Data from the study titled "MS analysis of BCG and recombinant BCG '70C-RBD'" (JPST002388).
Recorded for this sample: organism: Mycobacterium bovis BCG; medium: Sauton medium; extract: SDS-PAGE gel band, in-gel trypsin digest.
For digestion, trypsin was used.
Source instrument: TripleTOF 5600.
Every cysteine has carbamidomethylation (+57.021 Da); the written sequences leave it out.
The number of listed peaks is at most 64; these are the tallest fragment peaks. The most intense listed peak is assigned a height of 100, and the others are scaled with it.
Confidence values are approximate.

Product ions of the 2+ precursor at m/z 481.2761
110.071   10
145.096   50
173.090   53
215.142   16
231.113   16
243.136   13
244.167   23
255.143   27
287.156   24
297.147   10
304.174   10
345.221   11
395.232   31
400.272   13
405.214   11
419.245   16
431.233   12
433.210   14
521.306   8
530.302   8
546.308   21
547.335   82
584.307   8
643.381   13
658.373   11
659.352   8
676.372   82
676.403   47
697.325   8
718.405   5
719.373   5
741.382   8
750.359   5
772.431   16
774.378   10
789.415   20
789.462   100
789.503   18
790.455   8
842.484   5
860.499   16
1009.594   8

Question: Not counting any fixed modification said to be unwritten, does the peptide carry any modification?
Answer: None.

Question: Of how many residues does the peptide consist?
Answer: Peptide length = 8 residues.

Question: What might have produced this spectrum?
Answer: TALEFRPK
Conf.: 99%

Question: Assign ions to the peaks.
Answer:
- 145.096: a2+
- 173.090: b2+
- 215.142: internal LE-CO
- 243.136: internal LE
- 244.167: y2+
- 304.174: internal FR
- 395.232: y6++
- 400.272: y3+
- 530.302: y4-NH3+
- 546.308: internal LEFR
- 547.335: y4+
- 658.373: y5-H2O+
- 659.352: y5-NH3+
- 676.372: y5+
- 718.405: b6+
- 772.431: y6-NH3+
- 789.462: y6+
- 790.455: y6+ 13C
- 842.484: y7-H2O+
- 860.499: y7+

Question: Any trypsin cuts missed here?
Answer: There are none.

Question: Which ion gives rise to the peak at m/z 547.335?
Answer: For m/z 547.335, the assignment is y4+: the last 4 residues (FRPK), charge 1+.

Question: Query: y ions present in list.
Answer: y2, y3, y4, y5, y6 and y7.

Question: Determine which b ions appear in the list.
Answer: b2 and b6.